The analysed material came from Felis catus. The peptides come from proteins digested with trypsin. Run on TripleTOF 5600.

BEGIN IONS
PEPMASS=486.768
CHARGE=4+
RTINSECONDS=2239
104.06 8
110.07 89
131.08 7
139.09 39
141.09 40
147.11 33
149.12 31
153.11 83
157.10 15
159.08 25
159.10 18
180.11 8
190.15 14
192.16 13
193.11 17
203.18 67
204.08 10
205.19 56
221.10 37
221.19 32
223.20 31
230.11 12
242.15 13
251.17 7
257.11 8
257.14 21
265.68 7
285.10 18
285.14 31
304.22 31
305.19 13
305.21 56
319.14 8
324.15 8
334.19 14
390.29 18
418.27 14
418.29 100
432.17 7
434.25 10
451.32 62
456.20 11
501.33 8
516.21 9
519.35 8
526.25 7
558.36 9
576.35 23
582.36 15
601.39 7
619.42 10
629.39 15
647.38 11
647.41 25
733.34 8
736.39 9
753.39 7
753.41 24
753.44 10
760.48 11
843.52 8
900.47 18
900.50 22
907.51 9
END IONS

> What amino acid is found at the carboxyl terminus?
Lysine, K.

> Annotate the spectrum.
* 451.32 = y1 +K(+304.21)
* 582.36 = y2 +M
* 753.41 = y4 +GN
* 900.50 = y5 +F
* 418.29 = b1 +(+304.21)-L
* 519.35 = b2 +T
* 576.35 = b3 +G
* 647.41 = b4 +A
* 760.48 = b5 +I
* 907.51 = b6 +M(+15.99)
* 736.39 = y4-NH3
* 501.33 = b2-H2O
* 558.36 = b3-H2O
* 629.39 = b4-H2O
* 843.52 = b6-CH4SO
* 390.29 = a1
* 230.11 = int TGA
* 242.15 = int GAI
* 456.20 = int HFGN
* 104.06 = M immonium
* 110.07 = H immonium

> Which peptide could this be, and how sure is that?
(+304.21)-LTGAIM(+15.99)HFGNMK(+304.21) [high]

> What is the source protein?
Myosin-7 (MYH7, A0ABI7YM36), residues 352 to 363 (other genes whose proteins hold it: 1).

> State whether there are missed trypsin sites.
Zero.